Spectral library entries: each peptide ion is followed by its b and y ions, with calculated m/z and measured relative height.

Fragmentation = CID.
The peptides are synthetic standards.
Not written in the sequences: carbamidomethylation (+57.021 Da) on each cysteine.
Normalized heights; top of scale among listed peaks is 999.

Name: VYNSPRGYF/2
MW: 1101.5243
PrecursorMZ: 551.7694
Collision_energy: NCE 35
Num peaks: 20
166.086 90 y1
263.139 330 b2
320.166 30 y5^2+
329.150 20 y2
359.188 10 b6^2+
377.182 150 b3
386.171 90 y3
387.698 20 b7^2+
420.704 170 y7^2+
464.214 150 b4
469.230 350 b8^2+
502.235 210 y8^2+
542.272 939 y4
639.325 340 y5
717.368 20 b6
726.357 380 y6
774.389 30 b7
840.400 999 y7
937.453 190 b8
1003.463 40 y8

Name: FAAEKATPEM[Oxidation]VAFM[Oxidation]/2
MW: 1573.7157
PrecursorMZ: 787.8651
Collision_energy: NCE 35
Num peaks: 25
313.122 160 y2
384.159 90 y3
419.193 30 b4
473.237 20 b9^2+
483.227 60 y4
547.287 50 b5
596.289 30 b11^2+
618.325 130 b6
630.263 30 y5
631.808 80 b12^2+
643.294 30 y11^2+
678.812 80 y12^2+
705.342 160 b13^2+
719.372 839 b7
759.305 30 y6
816.425 10 b8
856.358 999 y7
945.468 40 b9
957.406 130 y8
1028.443 60 y9
1092.503 90 b10
1156.538 40 y10
1191.571 220 b11
1262.609 260 b12
1409.677 100 b13

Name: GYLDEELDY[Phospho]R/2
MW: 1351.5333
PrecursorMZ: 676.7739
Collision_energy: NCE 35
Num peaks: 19
221.092 110 b2
334.176 130 b3
418.149 549 y2
449.203 110 b4
452.676 20 y6^2+
510.190 20 y7^2+
533.176 500 y3
566.732 729 y8^2+
578.246 160 b5
646.260 559 y4
648.263 80 y9^2+
707.288 170 b6
775.302 360 y5
820.372 250 b7
904.345 310 y6
935.399 330 b8
1019.372 999 y7
1132.456 220 y8
1178.429 50 b9